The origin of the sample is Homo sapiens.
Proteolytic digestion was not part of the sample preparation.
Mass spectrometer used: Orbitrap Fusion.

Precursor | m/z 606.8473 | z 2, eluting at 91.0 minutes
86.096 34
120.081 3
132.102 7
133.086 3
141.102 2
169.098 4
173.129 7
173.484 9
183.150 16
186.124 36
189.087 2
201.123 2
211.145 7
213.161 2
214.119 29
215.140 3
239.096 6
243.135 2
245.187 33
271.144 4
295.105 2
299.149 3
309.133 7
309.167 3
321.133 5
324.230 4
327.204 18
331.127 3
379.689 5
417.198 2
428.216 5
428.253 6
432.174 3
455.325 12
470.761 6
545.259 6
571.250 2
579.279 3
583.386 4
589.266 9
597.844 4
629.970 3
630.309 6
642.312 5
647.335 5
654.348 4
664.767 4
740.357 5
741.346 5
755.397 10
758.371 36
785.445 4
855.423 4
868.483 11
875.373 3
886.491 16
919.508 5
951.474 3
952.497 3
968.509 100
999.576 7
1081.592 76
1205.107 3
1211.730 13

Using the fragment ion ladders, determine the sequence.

At charge 2+, a precursor m/z of 606.8473 gives a neutral mass of 1211.680 Da.

Start at 19.018 (water plus a proton) and follow the y series from the C-terminus:
y1 132.102: +113.084 = L/I
y2 245.187: +113.085 = L/I
y4 455.325: +210.138 = possibly L/I + P
y5 583.386: +128.061 = Q
y7 785.445: +202.059 = possibly A + M, or C + V, or D + S
y8 886.491: +101.046 = T
y9 999.576: +113.085 = L/I
Between the last y ion and the whole peptide (MH+): 213.11 = possibly G + R, or N + V

b series, N-terminal end first, starting from the mass of a proton (1.007):
b2 214.119: +213.112 = possibly G + R, or N + V
b3 327.204: +113.085 = L/I
b4 428.253: +101.049 = T
b6 630.309: +202.056 = possibly D + S
b7 758.371: +128.062 = Q
b8 855.423: +97.052 = P
b9 968.509: +113.086 = L/I
b10 1081.592: +113.083 = L/I
The whole peptide (MH+ - H2O) lies 113.08 above the last b ion, matching L/I

Partial sequence: [213.112]LT[202.056]QPLLL. Leu and Ile weigh the same, so both are written L.

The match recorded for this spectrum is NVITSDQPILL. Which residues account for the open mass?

- NV: calculated 213.111, observed 213.112
- SD: calculated 202.059, observed 202.056
The whole peptide comes to 1211.676 Da, against 1211.680 measured.

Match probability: 0.99
Annotated peaks:
y1: 132.102
y2: 245.187
y4: 455.325
y5: 583.386
y7: 785.445
y8: 886.491
y9: 999.576
b2: 214.119
b3: 327.204
b4: 428.253
b6: 630.309
b7: 758.371
b8: 855.423
b9: 968.509
b10: 1081.592
y8-18: 868.483
b7-18: 740.357
b7-17: 741.346
b9-17: 951.474
a2: 186.124
p-18^2+: 597.844
int(PI-28): 183.150
int(TS): 189.087
int(PI): 211.145
int(VI): 213.161
int(IT): 215.140
int(PIL): 324.230
int(SDQ): 331.127
int(ITSD): 417.198
int(TSDQ): 432.174
immonium L/I: 86.096